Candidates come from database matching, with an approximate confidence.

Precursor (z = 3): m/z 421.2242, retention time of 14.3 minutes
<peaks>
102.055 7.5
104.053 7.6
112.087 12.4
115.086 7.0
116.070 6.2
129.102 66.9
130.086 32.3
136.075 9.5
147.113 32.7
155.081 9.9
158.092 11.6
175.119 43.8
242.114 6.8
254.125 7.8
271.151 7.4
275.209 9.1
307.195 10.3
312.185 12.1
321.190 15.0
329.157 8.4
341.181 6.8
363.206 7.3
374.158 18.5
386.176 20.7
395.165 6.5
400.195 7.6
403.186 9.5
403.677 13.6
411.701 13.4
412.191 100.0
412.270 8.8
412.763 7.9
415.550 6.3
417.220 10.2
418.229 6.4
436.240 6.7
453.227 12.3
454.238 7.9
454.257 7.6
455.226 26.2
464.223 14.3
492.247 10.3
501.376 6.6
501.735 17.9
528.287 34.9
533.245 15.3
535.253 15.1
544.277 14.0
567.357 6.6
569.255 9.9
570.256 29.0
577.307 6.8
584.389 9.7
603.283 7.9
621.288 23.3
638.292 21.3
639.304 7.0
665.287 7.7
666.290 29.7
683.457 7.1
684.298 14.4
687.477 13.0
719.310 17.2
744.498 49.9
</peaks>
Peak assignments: y1 (147.11) | y3 (363.21) | y4 (492.25) | y5 (621.29) | b3 (329.16) | b4 (400.20) | b5 (528.29) | b6++ (321.19) | b9++ (501.74) | y1-H2O (129.10) | y1-NH3 (130.09) | y5-H2O (603.28) | b6-H2O++ (312.19) | p-NH3+++ (415.55) | Imm-E (102.06) | Imm-R-NH3 (112.09)
Candidates, best first:
- GDRAKLEECLK (99%)
Molecular formula: C52H92N16O18S | Share of listed intensity explained: 30% | Cleavages seen: 8 of 10 | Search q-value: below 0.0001 | From protein: Tetratricopeptide repeat protein (Amuc_0965, B2UQR2) | Residues: 434-444 | Organism: Akkermansia muciniphila

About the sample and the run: Sample species: Akkermansia muciniphila ATCC BAA-835. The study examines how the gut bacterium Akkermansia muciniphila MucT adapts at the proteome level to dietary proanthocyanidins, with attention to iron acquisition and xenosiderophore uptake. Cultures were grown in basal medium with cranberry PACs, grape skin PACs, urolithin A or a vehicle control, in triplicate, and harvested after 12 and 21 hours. Recorded for this sample: strain: MucT (ATCC BAA-835); material: cells; medium: basal medium; treatment: vehicle control; time: 21 h. The proteins had been digested by trypsin. Data were collected with HCD fragmentation on Orbitrap Exploris 480.